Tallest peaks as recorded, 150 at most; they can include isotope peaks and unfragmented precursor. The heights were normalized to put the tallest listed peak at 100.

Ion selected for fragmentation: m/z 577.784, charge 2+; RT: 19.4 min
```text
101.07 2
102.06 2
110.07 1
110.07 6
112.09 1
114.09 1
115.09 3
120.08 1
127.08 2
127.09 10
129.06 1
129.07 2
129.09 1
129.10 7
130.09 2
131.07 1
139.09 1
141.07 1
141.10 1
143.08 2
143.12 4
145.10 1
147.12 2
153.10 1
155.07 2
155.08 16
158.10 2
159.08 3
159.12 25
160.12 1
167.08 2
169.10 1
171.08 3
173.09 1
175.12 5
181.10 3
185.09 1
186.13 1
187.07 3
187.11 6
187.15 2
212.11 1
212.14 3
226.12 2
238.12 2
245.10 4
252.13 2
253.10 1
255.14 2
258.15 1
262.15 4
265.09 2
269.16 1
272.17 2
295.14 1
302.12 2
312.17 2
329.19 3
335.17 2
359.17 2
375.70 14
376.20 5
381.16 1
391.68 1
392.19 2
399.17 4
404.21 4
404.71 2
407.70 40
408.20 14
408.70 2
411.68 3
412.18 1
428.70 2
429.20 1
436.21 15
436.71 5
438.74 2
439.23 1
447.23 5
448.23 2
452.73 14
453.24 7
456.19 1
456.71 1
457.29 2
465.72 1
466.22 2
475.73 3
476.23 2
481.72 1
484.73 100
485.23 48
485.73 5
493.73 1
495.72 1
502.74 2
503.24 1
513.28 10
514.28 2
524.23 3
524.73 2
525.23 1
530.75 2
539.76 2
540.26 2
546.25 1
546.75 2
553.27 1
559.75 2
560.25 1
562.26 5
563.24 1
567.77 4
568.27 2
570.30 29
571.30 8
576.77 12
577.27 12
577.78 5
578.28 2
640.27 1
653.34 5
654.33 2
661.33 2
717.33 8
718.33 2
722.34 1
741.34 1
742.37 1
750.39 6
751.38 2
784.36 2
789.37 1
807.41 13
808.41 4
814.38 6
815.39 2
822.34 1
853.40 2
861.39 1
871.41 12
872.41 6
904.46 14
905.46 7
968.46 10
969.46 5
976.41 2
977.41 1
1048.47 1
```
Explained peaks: 272.17 is y2 +PR, 329.19 is y3 +G, 513.28 is y5 +PS, 570.30 is y6 +G, 717.33 is y7 +M(ox), 359.17 is y7(2+), 814.38 is y8 +P, 407.70 is y8(2+), 871.41 is y9 +G, 436.21 is y9(2+), 968.46 is y10 +P, 484.73 is y10(2+), 255.14 is y2-NH3, 312.17 is y3-NH3, 553.27 is y6-NH3, 653.34 is y7-CH4SO, 750.39 is y8-CH4SO, 375.70 is y8-CH4SO(2+), 807.41 is y9-CH4SO, 853.40 is y9-H2O, 404.21 is y9-CH4SO(2+), 904.46 is y10-CH4SO, 452.73 is y10-CH4SO(2+), 475.73 is y10-H2O(2+), 169.10 is b2-H2O, 252.13 is internal PGP, 302.12 is internal GPM(ox), 456.19 is internal PGPM(ox)G, 376.20 is y8-CH4SO(2+) iso1, 404.71 is y9-CH4SO(2+) iso1, 408.20 is y8(2+) iso1, 408.70 is y8(2+) iso2, 436.71 is y9(2+) iso1, 453.24 is y10-CH4SO(2+) iso1, 476.23 is y10-H2O(2+) iso1, 485.23 is y10(2+) iso1, 485.73 is y10(2+) iso2, 514.28 is y5 iso1, 571.30 is y6 iso1, 718.33 is y7 iso1, 808.41 is y9-CH4SO iso1, 815.39 is y8 iso1, 872.41 is y9 iso1, 905.46 is y10-CH4SO iso1, 969.46 is y10 iso1
Plausible peptides:
1. SVPGPM(ox)GPSGPR | 0.99
Modified residues: oxidation on M6
Intensity explained: 62%
Bond coverage: 8 of 11
Protein: Collagen alpha-1(I) chain (COL1A1, P02452)
Species: Homo sapiens
Precursor neutral mass: 1153.553 Da
Specificity: one end was not made by the enzyme
Stretches of unproven order: S1-V2, P8-S9, P11-R12

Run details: The sample originates from Homo sapiens. Conditions of this sample: strain: Fujioka; material: cultured cells, crosslinked nuclear lysate; clinical group: acute myeloid leukemia; treatment: IgG isotype control pull-down; extract: RIME immunoprecipitate. Cleavage enzyme: trypsin. The mass spectrometer used was Q Exactive, with HCD as the fragmentation method.